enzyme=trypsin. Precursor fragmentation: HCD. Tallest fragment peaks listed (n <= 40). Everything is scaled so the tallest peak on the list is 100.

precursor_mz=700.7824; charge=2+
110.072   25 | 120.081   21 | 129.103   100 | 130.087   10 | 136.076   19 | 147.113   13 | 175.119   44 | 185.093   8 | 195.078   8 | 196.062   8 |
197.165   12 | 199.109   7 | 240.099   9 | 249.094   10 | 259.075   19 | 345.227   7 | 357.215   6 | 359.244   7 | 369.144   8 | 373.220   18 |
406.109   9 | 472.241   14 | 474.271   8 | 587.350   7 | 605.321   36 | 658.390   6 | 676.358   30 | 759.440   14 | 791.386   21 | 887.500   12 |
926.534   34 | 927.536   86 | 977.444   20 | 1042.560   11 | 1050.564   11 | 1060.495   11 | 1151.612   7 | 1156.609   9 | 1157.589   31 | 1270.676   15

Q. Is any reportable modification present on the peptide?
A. Yes; oxidation on M2 and oxidation on M3.

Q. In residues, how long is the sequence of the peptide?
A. It has 11 residues.

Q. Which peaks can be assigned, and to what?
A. 175.119: y1, 605.321: y4, 676.358: y5, 120.081: imm. F, 791.386: y6, 977.444: y8, 259.075: b2-H2O, 249.094: a2, 406.109: b3-H2O

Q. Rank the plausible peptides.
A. EM(ox)M(ox)GEDAPFWR, 0.99
Probable second peptide in the scan: KIDDPELLEAVR (2+, m/z 699.39): 345.227: y3, 357.215: b3, 472.241: b4, 474.271: y4, 587.350: y5, 926.534: y8